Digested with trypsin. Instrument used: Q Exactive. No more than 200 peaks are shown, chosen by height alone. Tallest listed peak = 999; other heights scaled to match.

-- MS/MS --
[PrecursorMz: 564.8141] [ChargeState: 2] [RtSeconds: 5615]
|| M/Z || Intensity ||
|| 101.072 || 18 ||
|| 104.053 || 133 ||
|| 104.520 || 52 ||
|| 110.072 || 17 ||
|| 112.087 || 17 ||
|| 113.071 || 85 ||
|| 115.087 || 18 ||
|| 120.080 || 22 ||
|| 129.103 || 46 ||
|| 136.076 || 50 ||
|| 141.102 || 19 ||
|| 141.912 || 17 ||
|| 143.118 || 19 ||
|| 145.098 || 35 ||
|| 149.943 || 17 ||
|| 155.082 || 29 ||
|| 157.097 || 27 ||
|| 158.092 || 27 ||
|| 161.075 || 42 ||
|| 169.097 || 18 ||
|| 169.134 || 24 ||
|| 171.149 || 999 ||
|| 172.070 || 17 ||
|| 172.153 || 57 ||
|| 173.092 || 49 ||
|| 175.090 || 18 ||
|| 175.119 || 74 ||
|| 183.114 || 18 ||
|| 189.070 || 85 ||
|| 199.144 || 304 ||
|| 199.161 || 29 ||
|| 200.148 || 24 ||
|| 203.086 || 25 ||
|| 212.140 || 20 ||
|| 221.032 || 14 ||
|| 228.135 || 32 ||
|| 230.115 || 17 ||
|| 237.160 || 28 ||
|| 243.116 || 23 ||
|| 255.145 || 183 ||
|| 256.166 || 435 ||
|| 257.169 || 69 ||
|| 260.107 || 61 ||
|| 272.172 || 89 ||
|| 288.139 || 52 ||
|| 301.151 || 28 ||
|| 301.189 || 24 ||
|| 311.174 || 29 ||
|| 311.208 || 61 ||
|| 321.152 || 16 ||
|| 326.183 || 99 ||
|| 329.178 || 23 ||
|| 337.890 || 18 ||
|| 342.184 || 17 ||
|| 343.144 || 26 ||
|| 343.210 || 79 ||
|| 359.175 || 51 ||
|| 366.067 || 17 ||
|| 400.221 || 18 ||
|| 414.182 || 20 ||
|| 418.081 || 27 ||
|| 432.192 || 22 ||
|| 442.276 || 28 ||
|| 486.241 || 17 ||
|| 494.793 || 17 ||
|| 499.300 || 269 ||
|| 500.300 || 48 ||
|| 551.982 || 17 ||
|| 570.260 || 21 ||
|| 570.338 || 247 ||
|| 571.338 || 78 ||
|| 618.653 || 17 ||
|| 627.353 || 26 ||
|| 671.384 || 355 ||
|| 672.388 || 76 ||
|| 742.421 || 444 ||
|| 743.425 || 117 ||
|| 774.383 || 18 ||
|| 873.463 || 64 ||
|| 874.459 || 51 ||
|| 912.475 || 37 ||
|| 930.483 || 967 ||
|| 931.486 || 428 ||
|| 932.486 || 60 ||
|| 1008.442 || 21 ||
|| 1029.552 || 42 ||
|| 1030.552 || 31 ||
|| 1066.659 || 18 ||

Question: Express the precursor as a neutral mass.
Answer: Take the m/z, subtract 1.00728, multiply what remains by 2, and you get 1127.614 Da.

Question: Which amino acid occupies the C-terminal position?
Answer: Arginine (R)

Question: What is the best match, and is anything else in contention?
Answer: VVGMATAGVAPR (99%)

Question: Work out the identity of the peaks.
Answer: 104.053 -> Imm-M | 112.087 -> Imm-R-NH3 | 129.103 -> internal-VG-CO | 141.102 -> internal-AP-CO | 145.098 -> internal-AT-CO | 155.082 -> internal-AT-H2O | 157.097 -> internal-VG | 158.092 -> y1-NH3 | 161.075 -> internal-GM-CO | 169.097 -> internal-AP | 171.149 -> a2 | 172.153 -> a2 isotope | 173.092 -> internal-AT | 175.090 -> internal-MA-CO | 175.119 -> y1 | 189.070 -> internal-GM | 199.144 -> b2 | 200.148 -> b2 isotope | 203.086 -> internal-MA | 228.135 -> internal-AGV | 230.115 -> internal-TAG | 255.145 -> y2-NH3 | 256.166 -> b3 | 257.169 -> b3 isotope | 260.107 -> internal-GMA | 272.172 -> y2 | 288.139 -> internal-VGM | 301.151 -> internal-ATAG | 326.183 -> y3-NH3 | 343.210 -> y3 | 359.175 -> internal-VGMA | 442.276 -> y4 | 499.300 -> y5 | 500.300 -> y5 isotope | 570.338 -> y6 | 571.338 -> y6 isotope | 671.384 -> y7 | 672.388 -> y7 isotope | 742.421 -> y8 | 743.425 -> y8 isotope | 873.463 -> y9 | 874.459 -> y9 isotope | 912.475 -> y10-H2O | 930.483 -> y10 | 931.486 -> y10 isotope | 932.486 -> y10 2nd isotope | 1029.552 -> y11 | 1030.552 -> y11 isotope

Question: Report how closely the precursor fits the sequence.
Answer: Expected m/z 564.8133; deviation +1.4 ppm.